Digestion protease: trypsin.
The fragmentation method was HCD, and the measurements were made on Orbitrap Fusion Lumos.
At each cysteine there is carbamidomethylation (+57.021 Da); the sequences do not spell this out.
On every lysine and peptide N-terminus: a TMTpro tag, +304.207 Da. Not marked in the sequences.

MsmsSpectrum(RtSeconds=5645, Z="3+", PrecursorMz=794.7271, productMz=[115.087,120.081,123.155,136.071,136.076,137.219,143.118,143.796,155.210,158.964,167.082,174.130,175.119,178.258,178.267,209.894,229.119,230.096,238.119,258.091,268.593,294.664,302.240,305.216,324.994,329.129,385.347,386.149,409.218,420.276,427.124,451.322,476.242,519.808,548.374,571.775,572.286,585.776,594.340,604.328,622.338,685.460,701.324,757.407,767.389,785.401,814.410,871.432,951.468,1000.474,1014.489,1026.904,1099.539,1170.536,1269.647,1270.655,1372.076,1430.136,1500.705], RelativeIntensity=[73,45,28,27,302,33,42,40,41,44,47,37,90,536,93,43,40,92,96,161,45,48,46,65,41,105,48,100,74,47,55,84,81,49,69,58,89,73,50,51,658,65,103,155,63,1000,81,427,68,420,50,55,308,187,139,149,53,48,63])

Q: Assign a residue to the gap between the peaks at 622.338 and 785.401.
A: The step is 163.063; tyrosine (Y) has residue mass 163.063 and matches it.

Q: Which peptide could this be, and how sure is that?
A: STEYPCAGLVEGLEYSFR
Estimated probability: 0.99
Not ruled out: none

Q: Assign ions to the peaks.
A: 120.081: Imm-F, 136.076: Imm-Y, 175.119: y1+, 229.119: internal VE, 230.096: internal PC-CO, 258.091: internal PC, 305.216: tag ion, 329.129: internal PCA, 386.149: internal PCAG, 409.218: y3+, 572.286: y4+, 594.340: a3+, 604.328: b3-H2O+, 622.338: b3+, 701.324: y5+, 757.407: a4+, 767.389: b4-H2O+, 785.401: b4+, 814.410: y6+, 871.432: y7+, 1000.474: y8+, 1099.539: y9+, 1170.536: b8+, 1269.647: y11+, 1270.655: y11+ M+1, 1500.705: y13+

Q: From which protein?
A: Titin (Ttn, A2ASS6), residues 20937 to 20954.